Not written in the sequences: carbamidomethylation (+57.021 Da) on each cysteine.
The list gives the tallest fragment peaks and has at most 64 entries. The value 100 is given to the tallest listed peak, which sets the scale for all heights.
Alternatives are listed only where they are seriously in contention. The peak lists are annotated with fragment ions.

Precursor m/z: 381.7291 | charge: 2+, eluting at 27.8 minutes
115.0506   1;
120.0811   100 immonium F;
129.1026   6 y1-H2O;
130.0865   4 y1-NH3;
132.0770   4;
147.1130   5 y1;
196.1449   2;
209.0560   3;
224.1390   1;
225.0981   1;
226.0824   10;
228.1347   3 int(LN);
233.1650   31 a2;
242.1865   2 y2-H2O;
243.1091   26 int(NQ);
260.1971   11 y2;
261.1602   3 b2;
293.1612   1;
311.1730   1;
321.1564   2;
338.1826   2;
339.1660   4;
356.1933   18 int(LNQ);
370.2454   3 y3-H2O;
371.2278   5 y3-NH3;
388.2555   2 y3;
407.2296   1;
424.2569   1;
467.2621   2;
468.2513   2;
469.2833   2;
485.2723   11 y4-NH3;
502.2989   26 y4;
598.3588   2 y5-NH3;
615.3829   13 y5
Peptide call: FLNQIK (0.80); FINQLK (0.20)
Observed mass: 761.444 Da

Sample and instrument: Organism: Homo sapiens. Proteins were proteolysed with trypsin. The experiment used HCD for fragmentation.